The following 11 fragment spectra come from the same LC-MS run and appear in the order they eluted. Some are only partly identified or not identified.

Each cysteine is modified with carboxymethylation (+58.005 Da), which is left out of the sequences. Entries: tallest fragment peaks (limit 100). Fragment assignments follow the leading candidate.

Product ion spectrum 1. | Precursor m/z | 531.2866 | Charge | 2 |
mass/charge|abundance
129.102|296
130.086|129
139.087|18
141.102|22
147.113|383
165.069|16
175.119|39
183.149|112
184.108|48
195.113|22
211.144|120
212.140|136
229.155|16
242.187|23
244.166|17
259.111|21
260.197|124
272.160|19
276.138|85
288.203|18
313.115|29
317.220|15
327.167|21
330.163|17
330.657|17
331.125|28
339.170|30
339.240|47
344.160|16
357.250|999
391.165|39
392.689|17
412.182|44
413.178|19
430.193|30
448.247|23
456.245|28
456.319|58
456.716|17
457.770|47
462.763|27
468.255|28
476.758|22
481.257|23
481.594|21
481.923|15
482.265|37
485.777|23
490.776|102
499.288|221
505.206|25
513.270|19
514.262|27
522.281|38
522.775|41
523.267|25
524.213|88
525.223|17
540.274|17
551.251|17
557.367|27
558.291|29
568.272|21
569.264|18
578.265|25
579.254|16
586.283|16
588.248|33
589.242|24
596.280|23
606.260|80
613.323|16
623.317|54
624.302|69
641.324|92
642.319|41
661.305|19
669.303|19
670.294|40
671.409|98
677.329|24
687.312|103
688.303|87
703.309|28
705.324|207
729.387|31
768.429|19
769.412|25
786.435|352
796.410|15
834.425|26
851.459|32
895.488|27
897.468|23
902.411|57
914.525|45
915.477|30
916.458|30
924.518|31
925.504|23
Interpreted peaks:
m/z 147.113: y(1) +K
m/z 260.197: y(2) +L
m/z 357.250: y(3) +P
m/z 456.319: y(4) +V
m/z 557.367: y(5) +T
m/z 671.409: y(6) +N
m/z 786.435: y(7) +D
m/z 914.525: y(8) +K
m/z 457.770: y(8)++
m/z 276.138: b(2) +M(+15.99)K
m/z 391.165: b(3) +D
m/z 505.206: b(4) +N
m/z 606.260: b(5) +T
m/z 705.324: b(6) +V
m/z 129.102: y(1)-H2O
m/z 130.086: y(1)-NH3
m/z 242.187: y(2)-H2O
m/z 339.240: y(3)-H2O
m/z 768.429: y(7)-H2O
m/z 769.412: y(7)-NH3
m/z 212.140: b(2)-CH4SO
m/z 259.111: b(2)-NH3
m/z 327.167: b(3)-CH4SO
m/z 588.248: b(5)-H2O
m/z 641.324: b(6)-CH4SO
m/z 687.312: b(6)-H2O
m/z 688.303: b(6)-NH3
m/z 344.160: b(6)-H2O++
m/z 392.689: b(7)-H2O++
m/z 851.459: b(8)-CH4SO
m/z 578.265: a(5)
m/z 677.329: a(6)
m/z 499.288: p-CH4SO++
m/z 522.281: p-H2O++
m/z 522.775: p-NH3++
m/z 183.149: int. PL-CO
m/z 211.144: int. PL
m/z 313.115: int. DNT-H2O
m/z 331.125: int. DNT
m/z 430.193: int. DNTV
Candidates:
  M(+15.99)KDNTVPLK (confidence 99%)
Formula: C45H80N12O15S | Calculated monoisotopic mass: 1060.5587 Da | Precursor mass error: -0.0 ppm | Bond coverage: 8 of 8 | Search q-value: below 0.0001

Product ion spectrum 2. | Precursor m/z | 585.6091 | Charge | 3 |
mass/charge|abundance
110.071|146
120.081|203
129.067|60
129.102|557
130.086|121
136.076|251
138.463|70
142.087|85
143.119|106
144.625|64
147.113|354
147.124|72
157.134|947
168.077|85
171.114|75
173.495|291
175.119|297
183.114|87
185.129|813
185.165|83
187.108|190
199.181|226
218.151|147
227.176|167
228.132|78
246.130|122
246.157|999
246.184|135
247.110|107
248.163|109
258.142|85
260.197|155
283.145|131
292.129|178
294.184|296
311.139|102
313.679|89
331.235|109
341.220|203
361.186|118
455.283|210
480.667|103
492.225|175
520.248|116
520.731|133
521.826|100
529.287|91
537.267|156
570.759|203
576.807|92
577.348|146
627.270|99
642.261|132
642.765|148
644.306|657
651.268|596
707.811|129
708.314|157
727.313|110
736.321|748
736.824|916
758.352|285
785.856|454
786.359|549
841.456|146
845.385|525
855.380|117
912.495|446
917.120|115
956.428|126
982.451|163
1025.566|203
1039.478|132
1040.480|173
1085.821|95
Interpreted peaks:
m/z 175.119: y(1) +R
m/z 246.157: y(2) +A
m/z 361.186: y(3) +D
m/z 644.306: y(6) +PGE
m/z 758.352: y(7) +N
m/z 845.385: y(8) +S
m/z 982.451: y(9) +H
m/z 1039.478: y(10) +G
m/z 570.759: y(11)++ +T
m/z 651.268: y(12)++ +C
m/z 707.811: y(13)++ +I
m/z 736.321: y(14)++ +G
m/z 785.856: y(15)++ +V
m/z 185.129: b(2) +AL
m/z 341.220: b(4) +VG
m/z 627.270: y(6)-NH3
m/z 642.261: y(12)-H2O++
m/z 642.765: y(12)-NH3++
m/z 727.313: y(14)-H2O++
m/z 157.134: a(2)
m/z 143.119: int. GI-CO
m/z 171.114: int. GI
m/z 110.071: immonium H
m/z 708.314: y(13)++ 13C
m/z 736.824: y(14)++ 13C
m/z 786.359: y(15)++ 13C
Candidates:
  ALVGICTGHSNPGEDAR (confidence 99%)
Formula: C71H115N23O27S | Calculated monoisotopic mass: 1753.8053 Da | Precursor mass error: +0.1 ppm | Bond coverage: 13 of 16 | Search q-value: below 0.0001

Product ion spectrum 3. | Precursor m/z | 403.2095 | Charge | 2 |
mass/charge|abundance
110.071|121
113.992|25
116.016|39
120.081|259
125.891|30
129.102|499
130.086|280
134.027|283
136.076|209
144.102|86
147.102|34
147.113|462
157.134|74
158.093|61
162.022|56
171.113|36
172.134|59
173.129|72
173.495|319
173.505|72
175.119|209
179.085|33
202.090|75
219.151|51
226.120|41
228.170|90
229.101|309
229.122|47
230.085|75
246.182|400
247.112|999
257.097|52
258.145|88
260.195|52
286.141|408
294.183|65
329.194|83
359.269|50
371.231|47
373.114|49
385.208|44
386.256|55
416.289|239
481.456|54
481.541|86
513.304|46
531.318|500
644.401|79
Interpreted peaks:
m/z 147.113: y(1) +K
m/z 246.182: y(2) +V
m/z 359.269: y(3) +I
m/z 416.289: y(4) +G
m/z 531.318: y(5) +D
m/z 644.401: y(6) +L
m/z 129.102: y(1)-H2O
m/z 130.086: y(1)-NH3
m/z 228.170: y(2)-H2O
m/z 513.304: y(5)-H2O
m/z 257.097: b(2)-H2O
m/z 134.027: a(1)
m/z 247.112: a(2)
m/z 171.113: int. GI
m/z 286.141: int. LDG
m/z 385.208: int. DGIV
Candidates:
  CLDGIVK (confidence 99%)
Formula: C34H60N8O12S | Calculated monoisotopic mass: 804.4051 Da | Precursor mass error: -0.9 ppm | Bond coverage: 6 of 6 | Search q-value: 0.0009

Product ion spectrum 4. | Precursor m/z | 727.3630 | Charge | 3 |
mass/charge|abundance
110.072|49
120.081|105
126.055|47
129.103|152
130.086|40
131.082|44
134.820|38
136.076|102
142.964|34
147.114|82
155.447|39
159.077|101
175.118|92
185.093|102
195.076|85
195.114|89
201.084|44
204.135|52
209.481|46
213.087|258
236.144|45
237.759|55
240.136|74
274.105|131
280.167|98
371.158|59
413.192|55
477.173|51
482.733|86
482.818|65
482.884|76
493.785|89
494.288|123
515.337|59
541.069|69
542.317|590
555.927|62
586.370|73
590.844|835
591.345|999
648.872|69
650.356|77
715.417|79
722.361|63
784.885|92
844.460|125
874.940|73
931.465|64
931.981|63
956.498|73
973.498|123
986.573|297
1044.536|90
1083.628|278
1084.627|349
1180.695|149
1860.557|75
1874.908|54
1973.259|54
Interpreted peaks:
m/z 175.118: y(1) +R
m/z 515.337: y(4) +NLL
m/z 586.370: y(5) +A
m/z 715.417: y(6) +E
m/z 844.460: y(7) +E
m/z 973.498: y(8) +E
m/z 1044.536: y(9) +A
m/z 240.136: b(2) +(-17.03)-QK
m/z 185.093: b(3)++ +E
m/z 110.072: immonium H
m/z 120.081: immonium F
Candidates:
  (-17.03)-QKENIQHFQAEEEANLLR (confidence 90%)
Formula: C94H146N28O32 | Calculated monoisotopic mass: 2179.0658 Da | Precursor mass error: +0.6 ppm | Bond coverage: 9 of 17 | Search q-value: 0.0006
Probable second peptide in the scan: SADPPPAIWVATTK, charge 2, m/z 727.39; its peaks: y(1) 147.114, b(2) 159.077, b(3) 274.105, b(4) 371.158, y(9) 986.573, y(10) 1083.628

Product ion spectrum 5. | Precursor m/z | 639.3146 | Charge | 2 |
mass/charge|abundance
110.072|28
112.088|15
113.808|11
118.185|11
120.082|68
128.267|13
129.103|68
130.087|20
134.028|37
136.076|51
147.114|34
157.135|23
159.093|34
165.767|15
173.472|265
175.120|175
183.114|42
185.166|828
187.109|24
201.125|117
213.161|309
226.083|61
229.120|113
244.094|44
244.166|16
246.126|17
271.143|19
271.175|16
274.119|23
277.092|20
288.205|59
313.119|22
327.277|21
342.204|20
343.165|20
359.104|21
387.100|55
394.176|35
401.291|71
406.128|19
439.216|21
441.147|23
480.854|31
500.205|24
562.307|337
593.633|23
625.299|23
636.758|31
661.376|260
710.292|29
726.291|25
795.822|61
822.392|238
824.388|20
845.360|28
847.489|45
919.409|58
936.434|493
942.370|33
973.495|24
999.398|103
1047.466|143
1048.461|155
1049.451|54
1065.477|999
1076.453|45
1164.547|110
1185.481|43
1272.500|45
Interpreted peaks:
m/z 175.120: y(1) +R
m/z 288.205: y(2) +L
m/z 401.291: y(3) +L
m/z 562.307: y(4) +C
m/z 661.376: y(5) +V
m/z 822.392: y(6) +C
m/z 936.434: y(7) +N
m/z 1065.477: y(8) +E
m/z 1164.547: y(9) +V
m/z 213.161: b(2) +LV
m/z 342.204: b(3) +E
m/z 271.175: y(2)-NH3
m/z 919.409: y(7)-NH3
m/z 1047.466: y(8)-H2O
m/z 185.166: a(2)
m/z 226.083: int. EN-H2O
m/z 244.094: int. EN
m/z 343.165: int. VEN
m/z 112.088: immonium R-NH3
m/z 1048.461: y(8)-H2O 13C
Candidates:
  LVENCVCLLR (confidence 99%)
Formula: C53H92N14O18S2 | Calculated monoisotopic mass: 1276.6155 Da | Precursor mass error: -0.7 ppm | Bond coverage: 9 of 9 | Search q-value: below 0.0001
Probable second peptide in the scan: LDVGNFSWGSECCTRK, charge 3, m/z 639.94; its peaks: y(1) 147.114, b(2) 229.120, y(5) 726.291, y(7) 942.370, y(8) 999.398, y(9) 1185.481, y(10) 1272.500

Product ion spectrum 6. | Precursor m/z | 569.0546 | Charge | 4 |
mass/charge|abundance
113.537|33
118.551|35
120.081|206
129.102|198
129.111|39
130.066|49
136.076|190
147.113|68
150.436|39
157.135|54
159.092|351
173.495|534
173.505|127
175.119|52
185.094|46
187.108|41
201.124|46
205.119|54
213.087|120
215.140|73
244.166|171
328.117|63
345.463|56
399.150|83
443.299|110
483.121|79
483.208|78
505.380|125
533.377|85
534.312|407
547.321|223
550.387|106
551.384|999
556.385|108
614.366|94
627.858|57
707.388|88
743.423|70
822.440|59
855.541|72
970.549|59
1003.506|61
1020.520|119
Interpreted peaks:
m/z 147.113: y(1) +K
m/z 244.166: y(2) +P
m/z 443.299: y(4) +AK
m/z 556.385: y(5) +L
m/z 855.541: y(8) +DAL
m/z 970.549: y(9) +D
m/z 534.312: y(10)++ +P
m/z 614.366: b(5)
m/z 743.423: b(6) +E
m/z 1020.520: b(8) +NY
m/z 129.102: y(1)-H2O
m/z 1003.506: b(8)-NH3
m/z 328.117: int. PDD
m/z 399.150: int. PDDA
m/z 136.076: immonium Y
m/z 159.092: immonium W
Candidates:
  KLSWVENYWPDDALLAKPK (confidence 99%)
Formula: C108H161N25O29 | Calculated monoisotopic mass: 2272.1892 Da | Precursor mass error: +0.0 ppm | Bond coverage: 10 of 18 | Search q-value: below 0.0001

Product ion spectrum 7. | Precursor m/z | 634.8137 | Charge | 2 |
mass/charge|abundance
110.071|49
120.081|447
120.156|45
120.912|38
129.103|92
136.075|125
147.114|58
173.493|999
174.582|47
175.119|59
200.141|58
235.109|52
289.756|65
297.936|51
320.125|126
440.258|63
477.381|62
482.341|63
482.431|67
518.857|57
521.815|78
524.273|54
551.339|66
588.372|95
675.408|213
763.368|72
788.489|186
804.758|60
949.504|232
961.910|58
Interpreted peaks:
m/z 147.114: y(1) +K
m/z 588.372: y(6)
m/z 675.408: y(7) +S
m/z 788.489: y(8) +L
m/z 949.504: y(9) +C
m/z 320.125: b(3) +DGF
m/z 129.103: y(1)-H2O
m/z 200.141: y(2)-H2O
m/z 120.081: immonium F
Candidates:
  DGFCLSGSILAK (confidence 90%)
Formula: C55H89N13O19S | Calculated monoisotopic mass: 1267.6118 Da | Precursor mass error: +0.8 ppm | Bond coverage: 5 of 11 | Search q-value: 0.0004

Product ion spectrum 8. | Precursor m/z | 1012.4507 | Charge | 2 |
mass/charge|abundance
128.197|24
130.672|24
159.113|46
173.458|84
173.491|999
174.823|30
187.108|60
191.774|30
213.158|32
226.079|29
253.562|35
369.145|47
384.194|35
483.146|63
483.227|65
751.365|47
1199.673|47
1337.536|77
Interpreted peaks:
m/z 751.365: y(6)
m/z 1337.536: y(10)
m/z 187.108: b(2) +SV
m/z 159.113: a(2)
Candidates:
  SVVSQSVCDYFFEAQEK (confidence 60%)
  anything else (confidence 40%)

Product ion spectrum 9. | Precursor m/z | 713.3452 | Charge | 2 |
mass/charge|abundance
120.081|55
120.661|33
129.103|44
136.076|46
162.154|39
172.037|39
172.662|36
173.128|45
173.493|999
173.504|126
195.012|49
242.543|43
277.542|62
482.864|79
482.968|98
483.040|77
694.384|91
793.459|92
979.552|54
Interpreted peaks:
m/z 694.384: y(6)
m/z 793.459: y(7) +V
m/z 979.552: y(8) +W
m/z 120.081: immonium F
Candidates:
  LGCDWVATIFSR (confidence 90%)
Formula: C64H96N16O19S | Calculated monoisotopic mass: 1424.6758 Da | Precursor mass error: +0.0 ppm | Bond coverage: 3 of 11 | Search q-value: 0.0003

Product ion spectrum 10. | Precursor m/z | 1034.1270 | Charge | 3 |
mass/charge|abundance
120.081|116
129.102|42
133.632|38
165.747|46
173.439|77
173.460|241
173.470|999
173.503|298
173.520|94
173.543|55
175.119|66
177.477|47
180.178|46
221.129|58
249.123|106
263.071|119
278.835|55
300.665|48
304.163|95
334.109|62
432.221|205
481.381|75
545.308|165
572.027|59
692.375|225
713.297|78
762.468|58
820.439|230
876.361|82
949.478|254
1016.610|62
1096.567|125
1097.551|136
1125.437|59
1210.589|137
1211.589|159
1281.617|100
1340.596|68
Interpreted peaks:
m/z 175.119: y(1) +R
m/z 304.163: y(2) +E
m/z 432.221: y(3) +Q
m/z 545.308: y(4) +L
m/z 692.375: y(5) +F
m/z 820.439: y(6) +Q
m/z 949.478: y(7) +E
m/z 1210.589: y(9) +NF
m/z 1281.617: y(10) +A
m/z 249.123: b(2) +FT
m/z 876.361: b(7)
m/z 221.129: a(2)
m/z 334.109: int. M(+15.99)DA
m/z 120.081: immonium F
m/z 1211.589: y(9) 13C
Candidates:
  FTLDCTHPVEDGIM(+15.99)DAANFEQFLQER (confidence 90%)
Formula: C134H198N34O47S2 | Calculated monoisotopic mass: 3099.3590 Da | Precursor mass error: +0.1 ppm | Bond coverage: 11 of 25 | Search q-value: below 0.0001

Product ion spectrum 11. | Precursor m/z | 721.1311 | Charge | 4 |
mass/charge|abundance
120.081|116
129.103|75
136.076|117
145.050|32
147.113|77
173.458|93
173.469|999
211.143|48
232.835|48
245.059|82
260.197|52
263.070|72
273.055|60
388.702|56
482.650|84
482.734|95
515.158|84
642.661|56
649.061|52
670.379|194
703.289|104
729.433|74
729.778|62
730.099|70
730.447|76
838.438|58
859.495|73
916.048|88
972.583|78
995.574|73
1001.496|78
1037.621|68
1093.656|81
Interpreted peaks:
m/z 147.113: y(1) +K
m/z 260.197: y(2) +L
m/z 670.379: y(6)
m/z 859.495: y(15)++
m/z 916.048: y(16)++ +L
m/z 972.583: y(17)++ +L
m/z 1093.656: y(19)++ +LE
m/z 729.433: y(19)+++
m/z 129.103: y(1)-H2O
m/z 273.055: b(2)-H2O
m/z 515.158: b(5)-H2O
m/z 263.070: a(2)
m/z 136.076: immonium Y
Candidates:
  ECANGYLELLDHVLLTLQKPSPELK (confidence 90%)
Formula: C129H209N31O41S | Calculated monoisotopic mass: 2880.4943 Da | Precursor mass error: +0.3 ppm | Bond coverage: 7 of 24 | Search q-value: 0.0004

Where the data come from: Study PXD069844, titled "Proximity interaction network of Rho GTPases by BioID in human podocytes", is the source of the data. The sample was sourced from Homo sapiens. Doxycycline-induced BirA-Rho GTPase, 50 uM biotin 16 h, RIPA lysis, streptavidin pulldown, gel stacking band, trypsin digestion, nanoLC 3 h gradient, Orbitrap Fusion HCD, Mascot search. Protein cleavage by trypsin. Spectra from Orbitrap Fusion.